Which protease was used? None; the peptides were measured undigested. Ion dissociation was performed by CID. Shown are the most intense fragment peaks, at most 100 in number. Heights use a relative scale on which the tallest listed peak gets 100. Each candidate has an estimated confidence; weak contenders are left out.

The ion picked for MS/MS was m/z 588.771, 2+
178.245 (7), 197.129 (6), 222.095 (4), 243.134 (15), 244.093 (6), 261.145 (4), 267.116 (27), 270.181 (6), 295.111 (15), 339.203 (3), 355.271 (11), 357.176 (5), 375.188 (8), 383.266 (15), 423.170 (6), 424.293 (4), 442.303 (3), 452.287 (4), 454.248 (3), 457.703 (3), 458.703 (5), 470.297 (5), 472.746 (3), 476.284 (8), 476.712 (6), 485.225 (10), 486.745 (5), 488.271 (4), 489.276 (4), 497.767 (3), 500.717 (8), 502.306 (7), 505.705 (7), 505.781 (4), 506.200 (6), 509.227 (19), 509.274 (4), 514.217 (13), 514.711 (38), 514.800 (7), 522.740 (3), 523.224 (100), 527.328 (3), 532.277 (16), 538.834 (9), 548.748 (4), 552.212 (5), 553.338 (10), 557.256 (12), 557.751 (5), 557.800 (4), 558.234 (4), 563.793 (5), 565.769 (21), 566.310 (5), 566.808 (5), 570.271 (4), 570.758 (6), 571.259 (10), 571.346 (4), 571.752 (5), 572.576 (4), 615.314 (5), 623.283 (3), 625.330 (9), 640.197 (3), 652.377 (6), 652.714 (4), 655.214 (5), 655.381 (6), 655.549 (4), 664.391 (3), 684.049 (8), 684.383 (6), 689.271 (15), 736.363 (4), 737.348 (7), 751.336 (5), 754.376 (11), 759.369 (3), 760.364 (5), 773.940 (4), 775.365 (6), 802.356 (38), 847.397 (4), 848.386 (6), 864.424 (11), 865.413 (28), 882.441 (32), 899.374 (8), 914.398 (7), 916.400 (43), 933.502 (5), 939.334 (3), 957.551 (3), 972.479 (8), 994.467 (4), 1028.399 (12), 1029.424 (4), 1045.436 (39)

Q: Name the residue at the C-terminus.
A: Leucine or isoleucine, symbol L/I.

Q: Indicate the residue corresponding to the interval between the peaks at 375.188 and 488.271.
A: With a residue mass of 113.084, leucine or isoleucine (L/I) matches the gap of 113.083.

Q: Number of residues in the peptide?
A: Length: 9 residues.

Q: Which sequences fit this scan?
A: MYQEHINEI
Probability: 0.99

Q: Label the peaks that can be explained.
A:
* 261.145 = y2
* 375.188 = y3
* 488.271 = y4
* 625.330 = y5
* 754.376 = y6
* 295.111 = b2
* 423.170 = b3
* 552.212 = b4
* 689.271 = b5
* 802.356 = b6
* 916.400 = b7
* 458.703 = b7^2
* 1045.436 = b8
* 523.224 = b8^2
* 243.134 = y2-H2O
* 357.176 = y3-H2O
* 736.363 = y6-H2O
* 737.348 = y6-NH3
* 864.424 = y7-H2O
* 865.413 = y7-NH3
* 899.374 = b7-NH3
* 514.217 = b8-H2O^2
* 514.711 = b8-NH3^2
* 267.116 = a2
* 244.093 = int. NE
* 558.234 = int. YQEH